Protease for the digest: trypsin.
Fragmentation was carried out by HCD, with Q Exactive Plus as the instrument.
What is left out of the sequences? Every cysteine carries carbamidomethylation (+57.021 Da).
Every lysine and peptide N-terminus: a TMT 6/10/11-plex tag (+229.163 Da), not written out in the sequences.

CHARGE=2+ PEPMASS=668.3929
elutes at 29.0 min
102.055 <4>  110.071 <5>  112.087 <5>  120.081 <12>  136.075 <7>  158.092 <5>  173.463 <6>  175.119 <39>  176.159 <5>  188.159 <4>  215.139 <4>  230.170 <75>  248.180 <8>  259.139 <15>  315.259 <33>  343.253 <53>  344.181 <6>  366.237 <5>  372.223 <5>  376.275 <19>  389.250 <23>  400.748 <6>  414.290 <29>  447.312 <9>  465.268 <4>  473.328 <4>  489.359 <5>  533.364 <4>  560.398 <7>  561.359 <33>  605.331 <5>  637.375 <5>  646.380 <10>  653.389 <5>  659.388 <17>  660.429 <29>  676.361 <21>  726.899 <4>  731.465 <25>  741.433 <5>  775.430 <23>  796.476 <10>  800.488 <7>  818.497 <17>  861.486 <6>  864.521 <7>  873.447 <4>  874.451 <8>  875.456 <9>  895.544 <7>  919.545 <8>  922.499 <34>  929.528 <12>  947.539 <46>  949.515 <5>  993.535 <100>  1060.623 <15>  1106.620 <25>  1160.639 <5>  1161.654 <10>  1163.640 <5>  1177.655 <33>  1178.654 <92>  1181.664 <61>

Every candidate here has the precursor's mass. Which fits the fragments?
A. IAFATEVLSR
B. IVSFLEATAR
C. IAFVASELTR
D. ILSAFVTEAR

C; IAFVASELTR.

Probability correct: 99%
What each peak is:
175.119 y1
389.250 y3
605.331 y5
676.361 y6
775.430 y7
922.499 y8
993.535 y9
343.253 b1
414.290 b2
561.359 b3
660.429 b4
731.465 b5
818.497 b6
947.539 b7
1060.623 b8
158.092 y1-NH3
259.139 y2-NH3
372.223 y3-NH3
800.488 b6-H2O
929.528 b7-H2O
315.259 a1
533.364 a3
919.545 a7
659.388 parent-H2O++
215.139 LT internal
344.181 ELT internal
102.055 imm(E)
112.087 imm(R-NH3)
120.081 imm(F)
230.170 intact tag